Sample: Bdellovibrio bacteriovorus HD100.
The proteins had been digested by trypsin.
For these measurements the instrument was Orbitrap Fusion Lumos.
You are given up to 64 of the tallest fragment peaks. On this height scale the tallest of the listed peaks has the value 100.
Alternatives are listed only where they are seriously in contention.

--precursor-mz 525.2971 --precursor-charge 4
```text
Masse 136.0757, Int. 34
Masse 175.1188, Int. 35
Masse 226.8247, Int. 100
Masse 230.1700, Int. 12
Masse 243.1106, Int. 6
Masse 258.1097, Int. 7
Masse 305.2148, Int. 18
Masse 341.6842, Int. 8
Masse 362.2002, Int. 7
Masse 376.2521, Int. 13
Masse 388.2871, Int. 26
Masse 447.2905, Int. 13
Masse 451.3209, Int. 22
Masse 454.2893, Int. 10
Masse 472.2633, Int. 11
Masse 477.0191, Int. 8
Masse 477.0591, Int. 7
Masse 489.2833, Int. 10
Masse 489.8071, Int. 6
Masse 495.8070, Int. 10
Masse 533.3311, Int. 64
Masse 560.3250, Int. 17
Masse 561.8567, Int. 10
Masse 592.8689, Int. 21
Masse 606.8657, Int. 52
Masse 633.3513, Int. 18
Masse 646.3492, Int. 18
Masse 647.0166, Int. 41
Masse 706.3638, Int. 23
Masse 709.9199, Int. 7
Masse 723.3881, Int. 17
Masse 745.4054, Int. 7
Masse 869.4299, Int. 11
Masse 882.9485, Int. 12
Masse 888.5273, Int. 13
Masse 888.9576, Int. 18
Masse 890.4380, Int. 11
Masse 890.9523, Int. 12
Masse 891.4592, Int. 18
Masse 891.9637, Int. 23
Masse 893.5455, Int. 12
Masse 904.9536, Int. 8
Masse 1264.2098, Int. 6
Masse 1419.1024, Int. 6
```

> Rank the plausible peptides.
[TMTpro]-AAADK[TMTpro]FYYATGRR 99%

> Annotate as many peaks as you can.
{"Imm-Y": 136.08, "y1": 175.12, "internal-AAD": 258.11, "whole tag": 305.21, "y6++": 362.20, "b1": 376.25, "b2": 447.29, "y4-NH3": 472.26, "y4": 489.28, "b5++": 533.33, "y5": 560.33, "b6++": 606.87, "b4": 633.35, "y6-NH3": 706.36, "y6": 723.39, "y7-NH3": 869.43}

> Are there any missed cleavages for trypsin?
2, namely after K5 and R12.

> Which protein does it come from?
Small ribosomal subunit protein uS9 (rpsI, Q6MQH4), residues 2 to 14.